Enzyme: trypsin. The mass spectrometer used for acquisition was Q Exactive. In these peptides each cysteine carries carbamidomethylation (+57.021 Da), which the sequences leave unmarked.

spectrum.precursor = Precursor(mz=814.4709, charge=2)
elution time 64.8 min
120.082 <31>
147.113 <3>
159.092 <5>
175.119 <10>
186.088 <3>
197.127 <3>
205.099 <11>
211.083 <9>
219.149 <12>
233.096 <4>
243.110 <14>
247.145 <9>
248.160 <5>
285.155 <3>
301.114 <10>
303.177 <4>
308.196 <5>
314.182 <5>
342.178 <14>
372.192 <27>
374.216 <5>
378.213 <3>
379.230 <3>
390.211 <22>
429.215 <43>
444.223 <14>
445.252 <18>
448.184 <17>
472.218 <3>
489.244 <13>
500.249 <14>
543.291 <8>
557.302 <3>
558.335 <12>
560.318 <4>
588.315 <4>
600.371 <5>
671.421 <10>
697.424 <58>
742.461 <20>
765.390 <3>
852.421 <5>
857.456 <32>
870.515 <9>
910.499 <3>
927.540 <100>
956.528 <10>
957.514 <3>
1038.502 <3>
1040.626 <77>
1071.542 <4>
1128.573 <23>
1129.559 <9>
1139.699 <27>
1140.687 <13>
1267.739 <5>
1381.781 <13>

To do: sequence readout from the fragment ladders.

The precursor at m/z 814.4709 with charge 2+ has a neutral mass of 1626.927 Da.

y ladder from the C-terminus, baseline water + proton = 19.018:
y1 175.119: +156.101 = R
y2 303.177: +128.058 = Q
y3 374.216: +71.039 = A
y4 445.252: +71.036 = A
y5 558.335: +113.083 = L/I
y6 671.421: +113.086 = L/I
y7 742.461: +71.040 = A
y8 870.515: +128.054 = Q
y9 927.540: +57.025 = G
y10 1040.626: +113.086 = L/I
y11 1139.699: +99.073 = V
y12 1267.739: +128.040 = Q
y? 1381.781: +114.042 = perhaps N, or G + G
From: last y ion; to: whole peptide (MH+); difference: 246.15 = a gap that fits F + V (order open)

The b series is read from the N-terminus and starts from a proton (1.007):
b2 247.145: +246.138 = a gap that fits F + V (order open)
b? 489.244: +242.099 = a gap that fits N + Q (order open)
b? 588.315: +99.071 = V
b? 957.514: +369.199 = unidentified residues

The steps fix <246.138><114.042>QVLGQALLAAQR, where a mass stands for residues that they leave open. Any L could be I.

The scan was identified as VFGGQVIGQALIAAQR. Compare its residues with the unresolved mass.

246.138 Da is VF, whose residues add up to 246.137.
114.042 Da is GG, whose residues add up to 114.043.
The peptide's calculated mass is 1626.921 Da.

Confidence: 99%
Identified fragments: 175.119 (y1) | 303.177 (y2) | 374.216 (y3) | 445.252 (y4) | 558.335 (y5) | 671.421 (y6) | 742.461 (y7) | 870.515 (y8) | 927.540 (y9) | 1040.626 (y10) | 1139.699 (y11) | 1267.739 (y12) | 1381.781 (y14) | 247.145 (b2) | 489.244 (b5) | 588.315 (b6) | 957.514 (b10) | 910.499 (y9-NH3) | 472.218 (b5-NH3) | 219.149 (a2) | 560.318 (a6) | 186.088 (internal GQ) | 205.099 (internal FG) | 243.110 (internal GGQ) | 285.155 (internal GQV) | 342.178 (internal GGQV) | 120.082 (imm F)